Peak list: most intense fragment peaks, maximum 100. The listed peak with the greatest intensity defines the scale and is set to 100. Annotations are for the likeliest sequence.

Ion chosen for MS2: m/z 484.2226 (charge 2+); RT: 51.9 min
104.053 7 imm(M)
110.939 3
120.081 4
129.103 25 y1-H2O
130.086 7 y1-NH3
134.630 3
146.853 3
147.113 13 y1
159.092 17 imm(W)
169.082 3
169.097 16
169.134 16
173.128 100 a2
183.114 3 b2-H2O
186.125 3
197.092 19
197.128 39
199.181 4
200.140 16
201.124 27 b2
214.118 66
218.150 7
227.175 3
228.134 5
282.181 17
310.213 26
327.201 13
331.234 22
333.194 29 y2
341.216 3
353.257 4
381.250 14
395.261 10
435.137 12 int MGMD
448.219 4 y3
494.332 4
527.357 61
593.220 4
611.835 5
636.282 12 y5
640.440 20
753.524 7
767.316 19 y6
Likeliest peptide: SLMGMDWK (confident)
PTMs: none
Molecular formula: C42H66N10O12S2
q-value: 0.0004
Protein match: Probable serine carboxypeptidase CPVL (CPVL, Q9H3G5)
Protein's organism: Homo sapiens
Precursor neutral mass: 966.431 Da
Order not shown by the fragments: S1-L2, G4-M5

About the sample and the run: The sample is from Homo sapiens. Sample conditions: run type: fraction series; material: kidney cortex biopsy, pooled; fraction: gel slice 14. Cleavage enzyme: trypsin. Note that the instrument was Q Exactive HF.